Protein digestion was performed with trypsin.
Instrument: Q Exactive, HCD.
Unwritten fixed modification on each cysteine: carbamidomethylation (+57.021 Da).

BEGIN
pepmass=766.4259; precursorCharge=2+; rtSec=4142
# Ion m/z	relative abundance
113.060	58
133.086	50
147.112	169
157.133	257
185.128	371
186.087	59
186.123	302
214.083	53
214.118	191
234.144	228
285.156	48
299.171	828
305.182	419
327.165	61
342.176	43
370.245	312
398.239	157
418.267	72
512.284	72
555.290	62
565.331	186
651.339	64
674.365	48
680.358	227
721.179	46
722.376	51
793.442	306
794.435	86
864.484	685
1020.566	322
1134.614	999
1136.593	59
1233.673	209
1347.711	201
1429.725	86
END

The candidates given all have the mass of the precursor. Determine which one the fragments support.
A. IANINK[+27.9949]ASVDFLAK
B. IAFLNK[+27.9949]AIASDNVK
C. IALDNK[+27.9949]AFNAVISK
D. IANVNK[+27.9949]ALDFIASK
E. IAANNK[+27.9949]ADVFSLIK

D, which is IANVNK[+27.9949]ALDFIASK.

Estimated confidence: fairly confident
Ions assigned:
ion	m/z
y1	147.112
a2	157.133
b2	185.128
AN internal	186.087
NV-CO internal	186.123
NV internal	214.118
y2	234.144
ANV internal	285.156
b3	299.171
y3	305.182
NK[+27.9949]A internal	342.176
a4	370.245
b4	398.239
y4	418.267
b5	512.284
y5	565.331
b6-NH3	651.339
y12²⁺	674.365
y6	680.358
b7-NH3	722.376
y7	793.442
y8	864.484
y9	1020.566
y10	1134.614
y11	1233.673
y12	1347.711